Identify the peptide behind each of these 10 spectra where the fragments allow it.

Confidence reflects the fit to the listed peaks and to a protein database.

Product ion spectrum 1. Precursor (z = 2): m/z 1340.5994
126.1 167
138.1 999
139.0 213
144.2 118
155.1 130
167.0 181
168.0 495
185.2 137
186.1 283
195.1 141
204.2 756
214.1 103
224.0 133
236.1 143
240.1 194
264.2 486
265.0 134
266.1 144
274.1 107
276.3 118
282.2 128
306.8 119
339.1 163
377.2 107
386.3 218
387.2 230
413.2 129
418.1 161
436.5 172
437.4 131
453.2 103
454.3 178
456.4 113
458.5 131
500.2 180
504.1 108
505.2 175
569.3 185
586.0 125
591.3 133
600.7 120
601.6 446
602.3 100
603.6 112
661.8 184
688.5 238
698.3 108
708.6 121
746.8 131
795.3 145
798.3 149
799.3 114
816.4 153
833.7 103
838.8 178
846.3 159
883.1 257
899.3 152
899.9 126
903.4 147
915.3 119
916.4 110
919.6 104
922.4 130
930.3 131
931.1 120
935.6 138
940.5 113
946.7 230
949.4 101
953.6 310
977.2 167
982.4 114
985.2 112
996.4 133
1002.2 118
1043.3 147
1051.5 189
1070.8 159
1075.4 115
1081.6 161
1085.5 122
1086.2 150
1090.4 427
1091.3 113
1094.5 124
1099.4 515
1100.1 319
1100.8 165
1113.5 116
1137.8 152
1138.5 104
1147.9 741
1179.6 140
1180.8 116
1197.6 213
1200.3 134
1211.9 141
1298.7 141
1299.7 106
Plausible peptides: no confident match
Measured neutral mass: 2679.184 Da

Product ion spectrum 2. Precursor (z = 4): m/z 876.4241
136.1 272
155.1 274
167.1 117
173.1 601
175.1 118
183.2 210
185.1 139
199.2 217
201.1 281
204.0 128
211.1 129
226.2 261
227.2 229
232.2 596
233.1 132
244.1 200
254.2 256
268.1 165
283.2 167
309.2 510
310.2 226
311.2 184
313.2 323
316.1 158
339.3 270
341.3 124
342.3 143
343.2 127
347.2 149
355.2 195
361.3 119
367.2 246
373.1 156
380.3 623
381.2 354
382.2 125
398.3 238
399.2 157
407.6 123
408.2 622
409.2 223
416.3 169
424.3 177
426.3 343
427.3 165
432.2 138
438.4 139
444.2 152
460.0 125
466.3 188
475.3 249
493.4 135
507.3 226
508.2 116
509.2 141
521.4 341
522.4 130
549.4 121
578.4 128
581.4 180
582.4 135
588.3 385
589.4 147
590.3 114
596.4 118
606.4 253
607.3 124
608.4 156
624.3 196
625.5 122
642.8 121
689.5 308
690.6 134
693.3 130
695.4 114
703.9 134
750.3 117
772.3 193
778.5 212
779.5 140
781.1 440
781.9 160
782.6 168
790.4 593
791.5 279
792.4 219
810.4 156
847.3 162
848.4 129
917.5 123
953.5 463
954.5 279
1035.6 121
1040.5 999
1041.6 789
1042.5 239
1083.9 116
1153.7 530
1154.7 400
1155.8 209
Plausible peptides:
  SLDGAPIGVVDQS[+79.9663]PPGEGSVPGPGVISYTTIQDGR (tentative)
  SLDGAPIGVVDQSPPGEGS[+79.9663]VPGPGVISYTTIQDGR (tentative)
Protein match: Band 4.1-like protein 2 (Epb41l2, O70318); Measured neutral mass: 3501.667 Da
What each peak is under the best match: 136.1 is imm(Y), 173.1 is a2+, 175.1 is y1+, 183.2 is b2-H2O+, 201.1 is b2+, 232.2 is y2+, 316.1 is b3+, 347.2 is y3+, 355.2 is b4-H2O+, 373.1 is b4+, 426.3 is b5-H2O+, 444.2 is b5+, 475.3 is y4+, 588.3 is y5+, 589.4 is y5+ iso1, 689.5 is y6+, 690.6 is y6+ iso1, 781.1 is y15++, 790.4 is y7+, 791.5 is y7+ iso1, 810.4 is b9+, 953.5 is y8+, 954.5 is y8+ iso1, 1040.5 is y9+, 1041.6 is y9+ iso1, 1153.7 is y10+, 1154.7 is y10+ iso1

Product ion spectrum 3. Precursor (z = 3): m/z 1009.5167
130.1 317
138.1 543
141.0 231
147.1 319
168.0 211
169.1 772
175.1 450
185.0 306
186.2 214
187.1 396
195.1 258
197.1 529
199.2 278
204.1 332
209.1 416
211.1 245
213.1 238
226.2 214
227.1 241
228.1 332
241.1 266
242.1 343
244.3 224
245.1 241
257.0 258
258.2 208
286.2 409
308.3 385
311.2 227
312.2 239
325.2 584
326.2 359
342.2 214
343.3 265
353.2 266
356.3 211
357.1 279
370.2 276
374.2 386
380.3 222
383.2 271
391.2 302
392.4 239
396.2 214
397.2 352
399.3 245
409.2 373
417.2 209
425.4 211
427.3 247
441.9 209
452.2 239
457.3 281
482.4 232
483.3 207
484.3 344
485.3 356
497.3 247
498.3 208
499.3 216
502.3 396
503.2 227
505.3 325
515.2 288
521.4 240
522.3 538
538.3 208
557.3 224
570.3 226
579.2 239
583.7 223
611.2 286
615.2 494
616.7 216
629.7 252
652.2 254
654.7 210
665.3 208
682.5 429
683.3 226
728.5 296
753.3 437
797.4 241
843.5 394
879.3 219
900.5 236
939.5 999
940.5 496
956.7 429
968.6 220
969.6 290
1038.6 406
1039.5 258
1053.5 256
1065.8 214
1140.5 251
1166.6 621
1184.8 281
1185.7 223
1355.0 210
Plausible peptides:
  AHVTLGCAADVQPVQT[+79.9663]GLDLLDILQQVK via the M+1 peak (good)
  AHVTLGCAADVQPVQ[+0.9840]T[+79.9663]GLDLLDILQQVK (speculative)
Modifications: phosphorylation on T16; Molecular formula: C129H218N35O44PS; Protein match: 2',3'-cyclic-nucleotide 3'-phosphodiesterase (Cnp, P16330); Measured neutral mass: 3025.528 Da (M+1 peak)
What each peak is under the best match: 147.1 is y1+, 209.1 is b2+, 228.1 is y2-H2O+, 308.3 is b3+, 356.3 is y3-H2O+, 374.2 is y3+, 391.2 is b4-H2O+, 409.2 is b4+, 484.3 is y4-H2O+, 502.3 is y4+, 522.3 is b5+, 579.2 is b6+, 615.2 is y5+, 728.5 is y6+, 753.3 is b8+, 843.5 is y7+, 939.5 is b10+, 940.5 is b10+ iso1, 956.7 is y8+, 1038.6 is b11+, 1039.5 is b11+ iso1, 1166.6 is b12+, 1184.8 is y10+, 1185.7 is y10+ iso1, 1355.0 is y12+

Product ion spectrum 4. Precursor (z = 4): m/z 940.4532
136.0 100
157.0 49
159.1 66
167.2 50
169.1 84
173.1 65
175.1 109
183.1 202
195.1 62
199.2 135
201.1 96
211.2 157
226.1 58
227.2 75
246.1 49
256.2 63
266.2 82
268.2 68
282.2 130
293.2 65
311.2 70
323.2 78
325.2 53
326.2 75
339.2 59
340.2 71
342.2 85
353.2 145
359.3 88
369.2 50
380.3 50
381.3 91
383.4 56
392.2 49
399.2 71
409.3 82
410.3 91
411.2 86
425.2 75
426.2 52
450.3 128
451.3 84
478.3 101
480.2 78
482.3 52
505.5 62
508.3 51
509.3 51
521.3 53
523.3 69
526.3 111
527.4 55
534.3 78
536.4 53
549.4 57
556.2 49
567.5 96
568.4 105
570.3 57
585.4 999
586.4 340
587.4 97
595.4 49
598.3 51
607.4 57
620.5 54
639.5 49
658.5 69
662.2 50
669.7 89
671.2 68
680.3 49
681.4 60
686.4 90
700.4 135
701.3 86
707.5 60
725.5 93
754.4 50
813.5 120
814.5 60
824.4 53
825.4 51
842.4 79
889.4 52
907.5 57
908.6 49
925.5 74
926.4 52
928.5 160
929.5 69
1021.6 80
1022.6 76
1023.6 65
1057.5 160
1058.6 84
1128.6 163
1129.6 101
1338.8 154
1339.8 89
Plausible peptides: unidentified
Measured neutral mass: 3757.784 Da

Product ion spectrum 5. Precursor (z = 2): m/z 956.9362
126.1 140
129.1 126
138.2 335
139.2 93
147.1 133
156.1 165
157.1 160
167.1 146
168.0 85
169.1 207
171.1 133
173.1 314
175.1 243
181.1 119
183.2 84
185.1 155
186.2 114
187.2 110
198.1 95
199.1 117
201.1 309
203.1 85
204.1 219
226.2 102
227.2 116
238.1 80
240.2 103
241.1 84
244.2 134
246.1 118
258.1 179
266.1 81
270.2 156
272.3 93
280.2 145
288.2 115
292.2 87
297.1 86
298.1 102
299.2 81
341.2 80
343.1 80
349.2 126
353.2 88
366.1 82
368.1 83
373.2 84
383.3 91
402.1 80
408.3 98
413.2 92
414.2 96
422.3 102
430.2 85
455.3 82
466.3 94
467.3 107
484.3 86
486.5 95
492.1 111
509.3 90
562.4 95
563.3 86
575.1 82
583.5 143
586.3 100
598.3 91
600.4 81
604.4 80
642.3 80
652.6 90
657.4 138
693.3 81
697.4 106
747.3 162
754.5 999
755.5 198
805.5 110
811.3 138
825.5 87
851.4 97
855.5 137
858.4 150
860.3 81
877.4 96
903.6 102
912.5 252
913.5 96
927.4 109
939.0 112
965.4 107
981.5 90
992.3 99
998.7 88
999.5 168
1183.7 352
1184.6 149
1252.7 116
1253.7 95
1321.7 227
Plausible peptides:
  SLSTSSS[+79.9663]PSSGTPGPSGLAR (good)
Modifications: phosphorylation on S7; Molecular formula: C74H126N23O34P; Protein match: Myocardin-related transcription factor A (Mrtfa, Q8K4J6); Measured neutral mass: 1911.858 Da
What each peak is: 173.1 is a2+, 175.1 is y1+, 183.2 is b2-H2O+, 201.1 is b2+, 246.1 is y2+, 270.2 is b3-H2O+, 288.2 is b3+, 563.3 is b6+, 600.4 is y6+, 657.4 is y7+, 754.5 is y8+, 755.5 is y8+ iso1, 855.5 is y9+, 912.5 is y10+, 913.5 is y10+ iso1, 999.5 is y11+, 1183.7 is y13+, 1184.6 is y13+ iso1, 1252.7 is y14-H3PO4+, 1253.7 is y14-H3PO4+ iso1

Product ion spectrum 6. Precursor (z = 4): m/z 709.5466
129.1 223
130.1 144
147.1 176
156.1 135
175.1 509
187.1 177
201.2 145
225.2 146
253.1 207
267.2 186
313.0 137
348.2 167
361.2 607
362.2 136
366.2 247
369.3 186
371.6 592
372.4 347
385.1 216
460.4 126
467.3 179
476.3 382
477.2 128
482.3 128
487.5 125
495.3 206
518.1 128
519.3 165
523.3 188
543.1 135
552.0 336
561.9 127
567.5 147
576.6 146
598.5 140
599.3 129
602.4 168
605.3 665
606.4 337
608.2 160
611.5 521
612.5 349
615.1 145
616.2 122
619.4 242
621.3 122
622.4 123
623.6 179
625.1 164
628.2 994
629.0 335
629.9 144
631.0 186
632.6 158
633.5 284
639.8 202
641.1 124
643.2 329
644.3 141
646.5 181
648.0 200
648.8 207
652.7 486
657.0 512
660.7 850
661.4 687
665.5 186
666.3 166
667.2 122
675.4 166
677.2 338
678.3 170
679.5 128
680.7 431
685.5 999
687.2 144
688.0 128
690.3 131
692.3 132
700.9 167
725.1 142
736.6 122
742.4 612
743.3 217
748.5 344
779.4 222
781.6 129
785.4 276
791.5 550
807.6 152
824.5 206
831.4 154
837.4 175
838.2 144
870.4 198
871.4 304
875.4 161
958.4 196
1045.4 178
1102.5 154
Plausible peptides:
  LDHELS[+79.9663]LDRESEAGTGSSEHEDGER (tentative)
  LDHELSLDRES[+79.9663]EAGTGSSEHEDGER (speculative)
Protein match: DmX-like protein 2 (Dmxl2, Q8BPN8); Measured neutral mass: 2834.157 Da
What each peak is under the best match: 175.1 is y1+, 201.2 is a2+, 348.2 is b3-H2O+, 361.2 is y3+, 362.2 is y3+ iso1, 366.2 is b3+, 467.3 is a4+, 476.3 is y4+, 495.3 is b4+, 552.0 is y10++, 605.3 is y5+, 606.4 is y5+ iso1, 631.0 is y12++, 685.5 is prec-H3PO4++++, 742.4 is y6+, 743.3 is y6+ iso1, 871.4 is y7+, 958.4 is y8+, 1045.4 is y9+, 1102.5 is y10+

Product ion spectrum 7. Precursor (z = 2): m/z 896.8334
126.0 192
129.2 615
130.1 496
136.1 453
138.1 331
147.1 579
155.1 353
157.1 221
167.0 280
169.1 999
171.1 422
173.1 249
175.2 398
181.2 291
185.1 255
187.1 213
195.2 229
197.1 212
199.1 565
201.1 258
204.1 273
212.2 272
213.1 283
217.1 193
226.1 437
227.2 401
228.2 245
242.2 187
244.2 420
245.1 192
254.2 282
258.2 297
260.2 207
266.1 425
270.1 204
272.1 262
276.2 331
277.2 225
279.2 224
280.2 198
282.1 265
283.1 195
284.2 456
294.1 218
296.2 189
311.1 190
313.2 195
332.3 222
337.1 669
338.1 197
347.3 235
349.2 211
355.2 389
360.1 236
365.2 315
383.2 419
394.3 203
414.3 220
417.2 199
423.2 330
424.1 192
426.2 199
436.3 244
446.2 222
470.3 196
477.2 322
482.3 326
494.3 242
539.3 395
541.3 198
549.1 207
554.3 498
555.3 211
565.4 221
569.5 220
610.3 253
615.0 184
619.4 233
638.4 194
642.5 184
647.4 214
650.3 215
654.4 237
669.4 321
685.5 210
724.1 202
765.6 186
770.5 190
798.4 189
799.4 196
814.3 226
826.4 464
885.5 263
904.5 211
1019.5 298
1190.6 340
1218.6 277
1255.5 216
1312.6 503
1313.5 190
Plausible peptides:
  EGPVGGES[+79.9663]DSEDMFEK (good)
  EGPVGGESDS[+79.9663]EDMFEK (speculative)
Modifications: phosphorylation on S8; Molecular formula: C70H106N17O34PS; Protein match: Microtubule cross-linking factor 1 (Mtcl1, Q3UHU5); Measured neutral mass: 1791.652 Da
What each peak is under the best match: 129.2 is y1-H2O+, 147.1 is y1+, 169.1 is b2-H2O+, 187.1 is b2+, 258.2 is y2-H2O+, 266.1 is b3-H2O+, 276.2 is y2+, 284.2 is b3+, 355.2 is a4+, 365.2 is b4-H2O+, 383.2 is b4+, 423.2 is y3+, 554.3 is y4+, 555.3 is y4+ iso1, 669.4 is y5+, 798.4 is y6+, 885.5 is y7+, 1255.5 is y11-H3PO4+, 1312.6 is y12-H3PO4+, 1313.5 is y12-H3PO4+ iso1

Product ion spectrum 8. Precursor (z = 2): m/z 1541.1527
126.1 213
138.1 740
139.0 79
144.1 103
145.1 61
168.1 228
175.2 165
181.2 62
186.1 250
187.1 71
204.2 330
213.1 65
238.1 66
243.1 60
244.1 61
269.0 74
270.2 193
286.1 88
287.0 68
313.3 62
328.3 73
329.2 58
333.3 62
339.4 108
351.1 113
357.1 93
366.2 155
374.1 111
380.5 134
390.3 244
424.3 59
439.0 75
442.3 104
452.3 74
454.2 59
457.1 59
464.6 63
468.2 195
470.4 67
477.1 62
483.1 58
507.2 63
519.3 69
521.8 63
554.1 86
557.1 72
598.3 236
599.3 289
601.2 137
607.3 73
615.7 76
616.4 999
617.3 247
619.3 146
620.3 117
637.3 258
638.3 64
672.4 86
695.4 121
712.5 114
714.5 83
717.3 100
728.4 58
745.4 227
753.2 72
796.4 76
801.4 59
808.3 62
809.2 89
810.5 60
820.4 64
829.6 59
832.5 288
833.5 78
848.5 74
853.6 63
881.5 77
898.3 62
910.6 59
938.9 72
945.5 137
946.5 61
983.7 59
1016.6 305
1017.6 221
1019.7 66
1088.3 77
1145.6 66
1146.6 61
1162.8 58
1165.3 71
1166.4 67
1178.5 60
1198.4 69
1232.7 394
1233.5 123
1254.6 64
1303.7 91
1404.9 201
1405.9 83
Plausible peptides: unassigned
Measured neutral mass: 3080.291 Da

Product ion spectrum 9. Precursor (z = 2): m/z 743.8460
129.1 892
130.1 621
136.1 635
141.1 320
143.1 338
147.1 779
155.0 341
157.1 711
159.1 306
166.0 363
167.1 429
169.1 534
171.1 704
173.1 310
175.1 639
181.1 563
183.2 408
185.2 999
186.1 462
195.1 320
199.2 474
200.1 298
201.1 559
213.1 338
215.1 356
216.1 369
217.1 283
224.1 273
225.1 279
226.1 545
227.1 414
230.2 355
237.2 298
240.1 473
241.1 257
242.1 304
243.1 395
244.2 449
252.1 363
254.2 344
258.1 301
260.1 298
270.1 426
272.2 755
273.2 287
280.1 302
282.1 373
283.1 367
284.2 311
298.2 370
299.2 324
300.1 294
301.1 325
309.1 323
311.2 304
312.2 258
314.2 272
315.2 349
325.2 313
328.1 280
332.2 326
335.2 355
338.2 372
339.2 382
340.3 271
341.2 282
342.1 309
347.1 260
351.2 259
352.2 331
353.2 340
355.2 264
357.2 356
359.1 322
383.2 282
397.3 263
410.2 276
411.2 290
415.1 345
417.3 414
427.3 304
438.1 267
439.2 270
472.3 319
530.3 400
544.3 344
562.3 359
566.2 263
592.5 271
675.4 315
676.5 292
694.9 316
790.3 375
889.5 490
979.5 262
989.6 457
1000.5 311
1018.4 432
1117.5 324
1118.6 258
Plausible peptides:
  GNPTVEVDLY[+79.9663]TAK (firm)
Modifications: phosphorylation on Y10; Molecular formula: C62H100N15O25P; Measured neutral mass: 1485.677 Da
What each peak is: 129.1 is y1-H2O+, 147.1 is y1+, 352.2 is b4-H2O+, 562.3 is y4+, 675.4 is y5+, 790.3 is y6+, 889.5 is y7+, 1018.4 is y8+, 1117.5 is y9+, 1118.6 is y9+ iso1

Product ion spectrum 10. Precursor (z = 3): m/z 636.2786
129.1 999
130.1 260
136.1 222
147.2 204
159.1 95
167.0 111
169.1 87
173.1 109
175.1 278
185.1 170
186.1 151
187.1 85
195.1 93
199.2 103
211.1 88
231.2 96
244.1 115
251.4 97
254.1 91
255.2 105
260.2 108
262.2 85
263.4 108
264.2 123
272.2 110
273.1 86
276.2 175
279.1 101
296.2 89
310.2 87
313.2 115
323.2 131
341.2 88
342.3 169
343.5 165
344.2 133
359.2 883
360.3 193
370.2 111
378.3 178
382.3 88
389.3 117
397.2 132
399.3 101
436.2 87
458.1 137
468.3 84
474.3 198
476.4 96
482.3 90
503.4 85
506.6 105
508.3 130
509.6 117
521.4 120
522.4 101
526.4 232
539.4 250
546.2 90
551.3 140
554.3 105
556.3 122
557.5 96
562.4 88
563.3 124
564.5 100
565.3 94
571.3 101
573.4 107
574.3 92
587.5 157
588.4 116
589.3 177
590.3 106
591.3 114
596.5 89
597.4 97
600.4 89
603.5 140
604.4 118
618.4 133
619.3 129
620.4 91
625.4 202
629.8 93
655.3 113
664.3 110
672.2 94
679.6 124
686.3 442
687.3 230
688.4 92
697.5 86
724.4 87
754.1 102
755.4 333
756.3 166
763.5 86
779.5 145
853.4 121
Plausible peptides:
  SGKYDLDFKS[+79.9663]PDDPSR (firm)
Modifications: phosphorylation on S10; Molecular formula: C79H120N21O32P; Protein match: Alpha-enolase (Eno1, P17182); Measured neutral mass: 1905.814 Da
What each peak is: 136.1 is imm(Y), 175.1 is y1+, 244.1 is y2-H2O+, 255.2 is b3-H2O+, 262.2 is y2+, 341.2 is y3-H2O+, 359.2 is y3+, 360.3 is y3+ iso1, 436.2 is b4+, 474.3 is y4+, 551.3 is b5+, 589.3 is y5+, 664.3 is b6+, 686.3 is y6+, 687.3 is y6+ iso1, 755.4 is y7-H3PO4+, 756.3 is y7-H3PO4+ iso1

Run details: Derived from Mus musculus. Measured on Orbitrap Fusion Lumos. The fragment scans are low resolution (about ±0.5 m/z).